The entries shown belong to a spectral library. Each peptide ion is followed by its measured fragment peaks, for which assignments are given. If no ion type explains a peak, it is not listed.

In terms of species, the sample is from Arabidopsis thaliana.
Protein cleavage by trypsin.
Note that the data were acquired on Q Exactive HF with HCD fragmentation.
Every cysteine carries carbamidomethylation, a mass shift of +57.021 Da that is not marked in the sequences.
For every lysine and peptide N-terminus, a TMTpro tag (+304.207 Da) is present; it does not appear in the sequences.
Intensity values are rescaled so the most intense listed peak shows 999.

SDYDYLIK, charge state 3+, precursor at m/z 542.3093
136.076 , 442 <Imm-Y>
305.214 , 127 <cleaved tag>
392.244 , 24 <b1+>
451.320 , 999 <y1+>
507.274 , 102 <b2+>
564.404 , 201 <y2+>
670.337 , 40 <b3+>
677.489 , 23 <y3+>
785.364 , 386 <b4+>
920.431 , 43 <a5+>
948.427 , 93 <b5+>
Match confidence: 0.99

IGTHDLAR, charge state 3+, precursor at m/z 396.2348
110.072 , 999 <Imm-H>
112.087 , 66 <Imm-R-NH3>
158.093 , 129 <y1-NH3+>
175.119 , 341 <y1+>
201.124 , 53 <internal DL-CO>
229.118 , 49 <internal DL>
229.130 , 65 <y2-NH3+>
246.157 , 49 <y2+>
253.094 , 90 <internal HD>
305.214 , 150 <cleaved tag>
306.167 , 75 <y5++>
359.241 , 205 <y3+>
390.304 , 58 <a1+>
411.162 , 29 <internal GTHD>
414.731 , 30 <b5++>
418.299 , 92 <b1+>
457.241 , 25 <y4-NH3+>
474.268 , 231 <y4+>
475.319 , 158 <b2+>
548.374 , 47 <a3+>
558.357 , 47 <b3-H2O+>
576.368 , 75 <b3+>
611.326 , 59 <y5+>
769.395 , 90 <y7+>
Match confidence: 0.99

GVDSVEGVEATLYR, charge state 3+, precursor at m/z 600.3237
102.055 , 410 <Imm-E>
112.087 , 60 <Imm-R-NH3>
136.076 , 266 <Imm-Y>
157.097 , 75 <internal GV>
158.092 , 103 <y1-NH3+>
173.092 , 52 <internal AT>
175.119 , 517 <y1+>
187.072 , 130 <internal EG>
229.118 , 128 <internal VE>
284.124 , 87 <internal VDS-H2O>
286.140 , 80 <internal VEG>
302.134 , 79 <internal VDS>
305.214 , 95 <cleaved tag>
321.156 , 203 <y2-NH3+>
338.183 , 185 <y2+>
362.236 , 160 <b1+>
433.310 , 66 <a2+>
451.267 , 101 <y3+>
461.304 , 254 <b2+>
552.314 , 251 <y4+>
576.331 , 687 <b3+>
623.351 , 459 <y5+>
635.367 , 88 <a4+>
645.352 , 529 <b4-H2O+>
663.363 , 999 <b4+>
744.420 , 99 <b5-H2O+>
752.393 , 552 <y6+>
762.432 , 291 <b5+>
851.461 , 77 <y7+>
891.478 , 137 <b6+>
908.483 , 456 <y8+>
948.495 , 277 <b7+>
1019.513 , 89 <y9-H2O+>
1037.526 , 273 <y9+>
Match confidence: 0.99

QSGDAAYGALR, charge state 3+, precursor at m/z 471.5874
136.076 , 999 <Imm-Y>
158.092 , 130 <y1-NH3+>
175.119 , 447 <y1+>
271.176 , 103 <y2-NH3+>
305.214 , 600 <cleaved tag>
416.261 , 628 <y4+>
433.274 , 482 <b1+>
520.305 , 79 <b2+>
577.327 , 87 <b3+>
579.325 , 582 <y5+>
650.365 , 221 <y6+>
692.353 , 648 <b4+>
721.405 , 85 <y7+>
763.388 , 209 <b5+>
Match confidence: 0.99